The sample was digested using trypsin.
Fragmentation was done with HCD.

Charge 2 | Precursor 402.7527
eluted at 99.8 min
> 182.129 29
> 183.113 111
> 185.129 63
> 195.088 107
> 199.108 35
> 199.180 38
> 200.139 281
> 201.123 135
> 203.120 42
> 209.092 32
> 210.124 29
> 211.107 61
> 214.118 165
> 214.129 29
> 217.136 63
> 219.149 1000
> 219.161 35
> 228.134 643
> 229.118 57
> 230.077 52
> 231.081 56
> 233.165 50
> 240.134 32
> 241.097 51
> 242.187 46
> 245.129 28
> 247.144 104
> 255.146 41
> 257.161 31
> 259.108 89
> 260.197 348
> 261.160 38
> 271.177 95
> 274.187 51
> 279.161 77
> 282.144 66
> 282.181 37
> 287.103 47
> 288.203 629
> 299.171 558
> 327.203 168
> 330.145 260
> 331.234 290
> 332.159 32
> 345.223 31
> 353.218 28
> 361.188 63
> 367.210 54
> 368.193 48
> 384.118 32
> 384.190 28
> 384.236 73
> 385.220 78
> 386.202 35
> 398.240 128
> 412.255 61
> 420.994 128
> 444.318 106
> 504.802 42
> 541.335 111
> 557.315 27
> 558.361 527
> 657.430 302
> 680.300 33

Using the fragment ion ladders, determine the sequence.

Precursor neutral mass is 803.491 Da (m/z 402.7527, charge state 2+).

The y ions, taken from the C-terminus, build up from water plus a proton (19.018):
y2 260.197: +241.179 = perhaps K + L/I (order unknown)
y3 331.234: +71.037 = A
y4 444.318: +113.084 = L/I
y5 558.361: +114.043 = N
y6 657.430: +99.069 = V
From the last y ion to the whole peptide (MH+): 147.07 = F

Stepping through the b ions from the N-terminus, beginning from a proton (1.007):
b2 247.144: +246.137 = perhaps F + V (order unknown)
b3 361.188: +114.044 = N

The steps fix FVNLA[241.179 Da], where a mass stands for residues that they leave open. Leu and Ile weigh the same, so both are written L.

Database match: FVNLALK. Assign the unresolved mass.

The gap of 241.179 is LK, calculated 241.179.
Peptide mass: 803.491 Da (calculated).

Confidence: 0.99
Identified fragments: 260.197 = y2+ | 331.234 = y3+ | 444.318 = y4+ | 558.361 = y5+ | 657.430 = y6+ | 247.144 = b2+ | 361.188 = b3+ | 242.187 = y2-H2O+ | 541.335 = y5-NH3+ | 219.149 = a2+ | 299.171 = NLA internal | 327.203 = VNL internal | 398.240 = VNLA internal | 412.255 = NLAL internal